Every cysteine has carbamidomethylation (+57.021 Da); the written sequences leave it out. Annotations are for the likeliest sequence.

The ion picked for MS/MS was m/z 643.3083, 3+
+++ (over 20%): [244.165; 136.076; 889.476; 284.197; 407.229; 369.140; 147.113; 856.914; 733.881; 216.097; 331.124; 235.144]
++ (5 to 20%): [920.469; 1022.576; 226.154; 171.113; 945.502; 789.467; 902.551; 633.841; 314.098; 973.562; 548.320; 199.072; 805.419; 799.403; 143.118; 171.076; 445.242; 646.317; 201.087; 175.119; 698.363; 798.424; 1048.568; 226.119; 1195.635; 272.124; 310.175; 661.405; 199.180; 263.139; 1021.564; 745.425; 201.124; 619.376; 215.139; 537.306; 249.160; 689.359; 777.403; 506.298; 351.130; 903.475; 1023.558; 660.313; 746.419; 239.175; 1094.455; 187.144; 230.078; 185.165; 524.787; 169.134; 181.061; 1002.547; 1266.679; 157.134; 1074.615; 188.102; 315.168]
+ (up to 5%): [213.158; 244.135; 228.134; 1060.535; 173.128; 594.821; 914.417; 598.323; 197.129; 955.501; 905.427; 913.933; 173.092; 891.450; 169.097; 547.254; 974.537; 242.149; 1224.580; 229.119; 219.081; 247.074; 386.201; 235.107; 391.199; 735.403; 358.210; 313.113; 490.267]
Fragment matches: 147.113 is y1, 244.165 is y2, 407.229 is y3, 506.298 is y4, 619.376 is y5, 920.469 is y8, 1048.568 is y9, 524.787 is y9 2+, 1195.635 is y10, 598.323 is y10 2+, 1266.679 is y11, 633.841 is y11 2+, 698.363 is y12 2+, 733.881 is y13 2+, 799.403 is y14 2+, 856.914 is y15 2+, 913.933 is y16 2+, 216.097 is b2, 331.124 is b3, 226.154 is y2-H2O, 689.359 is y12-H2O 2+, 905.427 is y16-NH3 2+, 199.072 is b2-NH3, 313.113 is b3-H2O, 314.098 is b3-NH3, 188.102 is a2, 173.092 is AE-CO internal, 185.165 is IV-CO internal, 201.087 is AE internal, 201.124 is DI-CO internal, 213.158 is IV internal, 219.081 is DM-CO internal, 229.119 is DI internal, 230.078 is ND internal, 235.144 is VY-CO internal, 247.074 is DM internal, 263.139 is VY internal, 272.124 is AEA internal, 315.168 is KDA internal, 391.199 is FKD internal, 136.076 is immonium Y
Candidate peptides:
1. TNDMAEAFKDADIVYPK, almost certain, 99%
Elemental formula: C85H130N20O29S; Theoretical neutral mass: 1926.9033 Da; Observed mass: 1926.903 Da; Order taken from the database: D10-D12

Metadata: The protease used was trypsin.